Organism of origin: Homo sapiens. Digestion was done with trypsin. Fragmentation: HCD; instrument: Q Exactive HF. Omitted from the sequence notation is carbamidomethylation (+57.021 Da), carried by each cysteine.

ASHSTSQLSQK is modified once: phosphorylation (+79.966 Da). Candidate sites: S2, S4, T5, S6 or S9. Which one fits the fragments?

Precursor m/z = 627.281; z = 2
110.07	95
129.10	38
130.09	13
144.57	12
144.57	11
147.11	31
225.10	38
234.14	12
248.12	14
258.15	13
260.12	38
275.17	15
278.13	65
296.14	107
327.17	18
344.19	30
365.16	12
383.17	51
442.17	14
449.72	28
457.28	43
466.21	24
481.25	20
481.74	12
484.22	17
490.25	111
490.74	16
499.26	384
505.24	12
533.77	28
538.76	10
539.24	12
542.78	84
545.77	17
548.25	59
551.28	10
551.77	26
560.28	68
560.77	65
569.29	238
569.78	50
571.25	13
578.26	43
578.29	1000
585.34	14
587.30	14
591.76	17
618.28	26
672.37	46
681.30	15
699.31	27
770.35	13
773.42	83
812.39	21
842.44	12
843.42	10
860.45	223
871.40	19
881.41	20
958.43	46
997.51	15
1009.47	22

A modification at S9 accounts for y3 at 442.17, b7 at 699.31 and b8 at 812.39, whereas one at S6 does not. Modification at S9 explains b5 at 484.22, b7 at 699.31 and b8 at 812.39; modification at T5 does not. The ions b4 at 383.17, b7 at 699.31 and b8 at 812.39 fit S9 and not S4. It is on S9, making the peptide ASHSTSQLS(ph)QK.

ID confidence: confident, 99%
Fragment annotation: 110.07 [Imm-H]; 129.10 [y1-H2O]; 130.09 [y1-NH3]; 147.11 [y1]; 225.10 [internal SH]; 258.15 [y2-NH3]; 275.17 [y2]; 278.13 [b3-H2O]; 296.14 [b3]; 344.19 [y3-H3PO4]; 365.16 [b4-H2O]; 383.17 [b4]; 442.17 [y3]; 457.28 [y4-H3PO4]; 466.21 [b5-H2O]; 484.22 [b5]; 499.26 [y9-H3PO4²⁺]; 505.24 [b10-H3PO4²⁺]; 539.24 [y9-H2O²⁺]; 542.78 [y10-H3PO4²⁺]; 548.25 [y9²⁺]; 571.25 [b6]; 578.29 [parent-H3PO4²⁺]; 585.34 [y5-H3PO4]; 591.76 [y10²⁺]; 618.28 [parent-H2O²⁺]; 672.37 [y6-H3PO4]; 681.30 [b7-H2O]; 699.31 [b7]; 770.35 [y6]; 773.42 [y7-H3PO4]; 812.39 [b8]; 860.45 [y8-H3PO4]; 871.40 [y7]; 881.41 [b9-H3PO4]; 958.43 [y8]; 997.51 [y9-H3PO4]; 1009.47 [b10-H3PO4]